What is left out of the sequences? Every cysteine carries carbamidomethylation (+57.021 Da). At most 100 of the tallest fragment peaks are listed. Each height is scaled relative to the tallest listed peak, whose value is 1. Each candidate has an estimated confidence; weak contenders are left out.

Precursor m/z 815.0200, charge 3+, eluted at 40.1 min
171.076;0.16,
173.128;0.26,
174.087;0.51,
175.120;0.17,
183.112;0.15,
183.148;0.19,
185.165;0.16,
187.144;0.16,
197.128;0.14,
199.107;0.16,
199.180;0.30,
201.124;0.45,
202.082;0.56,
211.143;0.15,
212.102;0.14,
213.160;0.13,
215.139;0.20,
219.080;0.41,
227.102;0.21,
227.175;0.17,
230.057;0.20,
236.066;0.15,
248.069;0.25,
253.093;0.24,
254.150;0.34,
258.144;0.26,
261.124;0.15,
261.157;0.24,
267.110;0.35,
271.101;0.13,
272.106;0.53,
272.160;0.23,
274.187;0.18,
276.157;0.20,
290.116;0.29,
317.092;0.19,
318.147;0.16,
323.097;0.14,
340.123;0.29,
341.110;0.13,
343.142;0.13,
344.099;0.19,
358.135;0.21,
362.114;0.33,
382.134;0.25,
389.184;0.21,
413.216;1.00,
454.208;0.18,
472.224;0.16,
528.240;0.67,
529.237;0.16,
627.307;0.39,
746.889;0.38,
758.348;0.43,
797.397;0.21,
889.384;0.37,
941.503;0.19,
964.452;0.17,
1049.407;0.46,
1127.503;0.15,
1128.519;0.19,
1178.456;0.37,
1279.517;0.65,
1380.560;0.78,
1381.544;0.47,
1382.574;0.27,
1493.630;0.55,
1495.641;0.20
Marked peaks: y2+ = 276.157, y3+ = 413.216, y4+ = 528.240, y5+ = 627.307, y6+ = 758.348, y7+ = 889.384, y8+ = 1049.407, y9+ = 1178.456, y10+ = 1279.517, y11+ = 1380.560, y12+ = 1493.630, b2+ = 202.082, b3+ = 362.114, y2-H2O+ = 258.144, b3-H2O+ = 344.099, a2+ = 174.087, SI-CO internal = 173.128, SI-H2O internal = 183.112, VL-CO internal = 185.165, LT-CO internal = 187.144, LT-H2O internal = 197.128, SI internal = 201.124, VL internal = 213.160, LT internal = 215.139, SM internal = 219.080, SC-H2O internal = 230.057, SC internal = 248.069, DH internal = 253.093, SIA-H2O internal = 254.150, HE internal = 267.110, ASM-H2O internal = 272.106, SIA internal = 272.160, ASM internal = 290.116, SMV internal = 318.147, DHE internal = 382.134, ASMV internal = 389.184
Potential peptides: {"NSCSIASMVLTTECMMVDHEK": "near certain, 99%"}
Modifications: only the fixed ones
Formula: C97H163N27O36S5
Precursor mass error: +1.0 ppm
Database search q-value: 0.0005
Protein: 60 kDa chaperonin (PF3D7_1232100, Q8I0V3)
Position in protein: 612-632
Order not fixed by the main ion series: N1-S2, S4-V9, E20-K21

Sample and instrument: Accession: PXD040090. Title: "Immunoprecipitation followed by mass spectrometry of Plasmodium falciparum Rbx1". The biological material was derived from Plasmodium falciparum 3D7. Recorded for this sample: genotype: episomal PfRbx1-myc expression; treatment: Myc-Trap immunoprecipitation; extract: anti-Myc immunoprecipitate eluate. The peptides result from digestion with trypsin. Tandem mass spectra were obtained on Q Exactive HF by means of HCD fragmentation.